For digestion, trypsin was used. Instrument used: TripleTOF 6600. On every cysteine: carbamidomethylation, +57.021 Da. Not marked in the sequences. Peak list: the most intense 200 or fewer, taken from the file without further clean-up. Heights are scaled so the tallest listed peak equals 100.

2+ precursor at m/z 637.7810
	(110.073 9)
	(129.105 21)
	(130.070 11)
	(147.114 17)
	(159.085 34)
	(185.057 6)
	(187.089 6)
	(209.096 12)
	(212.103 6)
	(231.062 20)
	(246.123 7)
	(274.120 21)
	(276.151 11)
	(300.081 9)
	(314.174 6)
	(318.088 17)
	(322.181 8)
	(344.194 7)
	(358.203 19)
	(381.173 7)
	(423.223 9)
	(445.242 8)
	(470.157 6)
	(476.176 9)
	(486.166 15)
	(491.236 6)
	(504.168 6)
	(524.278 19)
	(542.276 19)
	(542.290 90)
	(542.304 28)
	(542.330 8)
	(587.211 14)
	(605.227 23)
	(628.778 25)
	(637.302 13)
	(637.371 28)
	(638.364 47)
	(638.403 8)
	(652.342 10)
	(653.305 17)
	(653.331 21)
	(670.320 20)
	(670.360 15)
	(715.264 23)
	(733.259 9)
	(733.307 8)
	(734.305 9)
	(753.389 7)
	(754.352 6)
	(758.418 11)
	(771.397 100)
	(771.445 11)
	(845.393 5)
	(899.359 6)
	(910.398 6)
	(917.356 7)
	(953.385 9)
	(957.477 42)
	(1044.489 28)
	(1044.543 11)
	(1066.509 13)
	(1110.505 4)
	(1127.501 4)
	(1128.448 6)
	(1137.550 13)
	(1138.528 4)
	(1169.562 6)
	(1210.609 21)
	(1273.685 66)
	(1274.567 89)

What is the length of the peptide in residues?
The peptide has 11 residues.

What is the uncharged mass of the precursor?
That works out to 1273.547 Da: (m/z − 1.00728) × 2.

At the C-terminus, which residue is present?
Lysine, symbol K.

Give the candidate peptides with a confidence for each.
#1 DDSWTQPSPNK	99%

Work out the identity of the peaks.
129.105 = y1-H2O, 147.114 = y1, 212.103 = int. PN, 231.062 = b2, 246.123 = int. SW-CO, 274.120 = int. SW, 300.081 = b3-H2O, 318.088 = b3, 358.203 = y3, 445.242 = y4, 476.176 = a4, 486.166 = b4-H2O, 504.168 = b4, 524.278 = y5-H2O, 542.290 = y5, 587.211 = b5-H2O, 605.227 = b5, 628.778 = precursor-H2O^2, 652.342 = y6-H2O, 653.331 = y6-NH3, 670.360 = y6, 715.264 = b6-H2O, 733.259 = b6, 753.389 = y7-H2O, 754.352 = y7-NH3, 771.397 = y7, 899.359 = b8-H2O, 917.356 = b8, 957.477 = y8, 1044.489 = y9, 1128.448 = b10, 1274.567 = precursor

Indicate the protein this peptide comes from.
Trypsin (X801_04015, A0A1S8X055), residues 211 to 221; it is shared, with other genes numbering 1.

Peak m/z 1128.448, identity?
The peak at m/z 1128.448 comes from b10, that is, the first 10 residues (DDSWTQPSPN), charge 1+.